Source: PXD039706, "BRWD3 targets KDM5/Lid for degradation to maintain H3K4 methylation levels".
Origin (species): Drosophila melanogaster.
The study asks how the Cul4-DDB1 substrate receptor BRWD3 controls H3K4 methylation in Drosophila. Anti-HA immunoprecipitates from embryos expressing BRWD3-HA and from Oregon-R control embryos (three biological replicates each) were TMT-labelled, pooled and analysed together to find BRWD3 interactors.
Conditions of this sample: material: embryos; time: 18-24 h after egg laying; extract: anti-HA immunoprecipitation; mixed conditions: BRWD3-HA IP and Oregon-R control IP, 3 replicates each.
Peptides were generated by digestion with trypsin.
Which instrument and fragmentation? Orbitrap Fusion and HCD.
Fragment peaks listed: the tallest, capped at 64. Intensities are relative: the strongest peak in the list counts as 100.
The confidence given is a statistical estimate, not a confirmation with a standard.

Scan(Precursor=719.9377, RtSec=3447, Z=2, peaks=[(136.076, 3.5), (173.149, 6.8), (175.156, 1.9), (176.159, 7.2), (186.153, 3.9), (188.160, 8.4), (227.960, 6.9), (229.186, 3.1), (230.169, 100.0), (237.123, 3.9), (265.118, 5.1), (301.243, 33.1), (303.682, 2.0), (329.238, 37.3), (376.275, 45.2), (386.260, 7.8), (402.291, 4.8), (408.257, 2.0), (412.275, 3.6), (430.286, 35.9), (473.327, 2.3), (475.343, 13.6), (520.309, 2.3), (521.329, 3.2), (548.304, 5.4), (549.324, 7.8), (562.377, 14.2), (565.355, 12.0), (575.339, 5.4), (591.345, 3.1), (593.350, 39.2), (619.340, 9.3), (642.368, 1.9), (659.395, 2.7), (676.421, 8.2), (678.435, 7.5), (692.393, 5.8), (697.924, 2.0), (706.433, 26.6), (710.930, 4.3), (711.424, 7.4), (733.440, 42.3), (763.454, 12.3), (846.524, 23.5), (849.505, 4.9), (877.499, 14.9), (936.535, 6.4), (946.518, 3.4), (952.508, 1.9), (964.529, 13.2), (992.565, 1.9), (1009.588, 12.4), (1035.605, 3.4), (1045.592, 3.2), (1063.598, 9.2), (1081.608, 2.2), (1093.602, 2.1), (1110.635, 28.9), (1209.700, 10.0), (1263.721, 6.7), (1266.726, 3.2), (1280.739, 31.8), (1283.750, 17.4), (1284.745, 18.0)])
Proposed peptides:
#1 [+229.1629]-VTYLGNSVK[+229.1629] [99%]
Theoretical neutral mass: 1437.8597 Da | Precursor mass error: +0.8 ppm | Backbone bonds with an ion: 8 of 8 | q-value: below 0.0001 | Source protein: Karst, isoform E (kst, A8JNJ6) | Location: 1190-1198 | Species: Drosophila melanogaster | Precursor neutral mass: 1437.861 Da
Ions assigned: 230.17 = cleaved tag | 376.28 = y1 | 733.44 = y5 | 593.35 = b3 | 329.24 = b1 | 430.29 = b2 | 301.24 = a1 | 1110.64 = y8 | 706.43 = b4 | 846.52 = y6 | 877.50 = b6 | 562.38 = y3 | 475.34 = y2 | 964.53 = b7 | 1009.59 = y7 | 763.45 = b5 | 565.36 = a3 | 1063.60 = b8 | 676.42 = y4 | 678.44 = a4 | 711.42 = precursor-NH3++ | 936.54 = a7 | 575.34 = b3-H2O | 265.12 = internal TY | 849.51 = a6 | 402.29 = a2 | 710.93 = precursor-H2O++ | 237.12 = internal TY-CO | 412.28 = b2-H2O | 136.08 = immonium Y | 946.52 = b7-H2O | 1035.61 = a8 | 1045.59 = b8-H2O | 659.40 = y4-NH3 | 1093.60 = y8-NH3 | 992.57 = y7-NH3